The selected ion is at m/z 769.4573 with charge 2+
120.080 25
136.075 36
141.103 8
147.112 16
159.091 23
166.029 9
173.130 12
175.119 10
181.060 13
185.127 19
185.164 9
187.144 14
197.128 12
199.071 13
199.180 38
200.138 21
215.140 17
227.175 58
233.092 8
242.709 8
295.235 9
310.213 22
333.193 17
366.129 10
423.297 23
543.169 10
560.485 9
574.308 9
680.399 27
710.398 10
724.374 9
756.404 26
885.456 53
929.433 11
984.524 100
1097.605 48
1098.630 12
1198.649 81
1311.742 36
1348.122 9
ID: ILITIVEEVETLR(+10)
Probability correct: 0.99
Next best: none
PTMs: a heavy SILAC label on R13
Theoretical neutral mass: 1536.9002 Da
Precursor mass error: -0.1 ppm
Share of listed intensity explained: 58%
Backbone bonds with an ion: 7 of 12
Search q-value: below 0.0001
Species: Homo sapiens
Precursor neutral mass: 1536.900 Da
Stretches of unproven order: E8-L12
What each peak is:
mz,ion
185.127,y1
756.404,y6
885.456,y7
984.524,y8
1097.605,y9
1198.649,y10
1311.742,y11
227.175,b2
423.297,b4-H2O
199.180,a2
187.144,IT-CO internal
197.128,IT-H2O internal
215.140,IT internal

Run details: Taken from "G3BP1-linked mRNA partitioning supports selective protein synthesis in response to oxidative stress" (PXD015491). The analysed material came from Homo sapiens. The study asks how the stress granule nucleator G3BP1 partitions mRNAs and proteins under arsenite-induced oxidative stress in prostate cancer PC-3 cells. For proteomics, APEX proximity labelling compared heavy SILAC cells expressing APEX-G3BP1 with light SILAC cells expressing empty APEX vector, with or without arsenite. Biotinylated proteins were pulled down with streptavidin and the light and heavy samples were mixed per run. The peptides result from digestion with trypsin. Instrument: Orbitrap Fusion Lumos, HCD.